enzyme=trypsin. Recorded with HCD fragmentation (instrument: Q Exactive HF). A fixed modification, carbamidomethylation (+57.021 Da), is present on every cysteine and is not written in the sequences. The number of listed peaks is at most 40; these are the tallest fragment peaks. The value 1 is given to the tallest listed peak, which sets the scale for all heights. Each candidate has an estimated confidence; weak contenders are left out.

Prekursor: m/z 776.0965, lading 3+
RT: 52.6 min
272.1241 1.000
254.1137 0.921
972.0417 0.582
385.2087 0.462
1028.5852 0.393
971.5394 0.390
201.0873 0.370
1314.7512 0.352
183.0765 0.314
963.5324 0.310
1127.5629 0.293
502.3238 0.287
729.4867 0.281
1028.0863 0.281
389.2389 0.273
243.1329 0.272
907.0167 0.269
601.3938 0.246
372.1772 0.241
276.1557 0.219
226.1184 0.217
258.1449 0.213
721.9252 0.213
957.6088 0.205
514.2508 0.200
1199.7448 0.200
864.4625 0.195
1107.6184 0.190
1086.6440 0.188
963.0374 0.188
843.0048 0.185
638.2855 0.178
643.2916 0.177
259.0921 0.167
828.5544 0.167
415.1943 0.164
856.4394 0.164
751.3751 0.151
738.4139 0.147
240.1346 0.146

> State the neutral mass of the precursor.
A neutral mass of 2325.268 Da follows from (m/z − 1.00728) × 3.

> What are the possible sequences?
[+42.0106]-ASALEELQKDLEEVKVLLEK 0.99

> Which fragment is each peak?
b2-H2O = 183.0765 | b2 = 201.0873 | int LE = 243.1329 | b3-H2O = 254.1137 | y2-H2O = 258.1449 | int EE = 259.0921 | b3 = 272.1241 | y2 = 276.1557 | int LEE = 372.1772 | b4 = 385.2087 | y3 = 389.2389 | y4 = 502.3238 | b5 = 514.2508 | y5 = 601.3938 | b6 = 643.2916 | y12²⁺ = 721.9252 | y6 = 729.4867 | y19³⁺ = 738.4139 | y7 = 828.5544 | y15²⁺ = 907.0167 | y8 = 957.6088 | y16-NH3²⁺ = 963.0374 | y16-NH3²⁺+i = 963.5324 | y16²⁺ = 971.5394 | y16²⁺+i = 972.0417 | y17²⁺ = 1028.0863 | y17²⁺+i = 1028.5852 | y9 = 1086.6440 | b10 = 1127.5629 | y11 = 1314.7512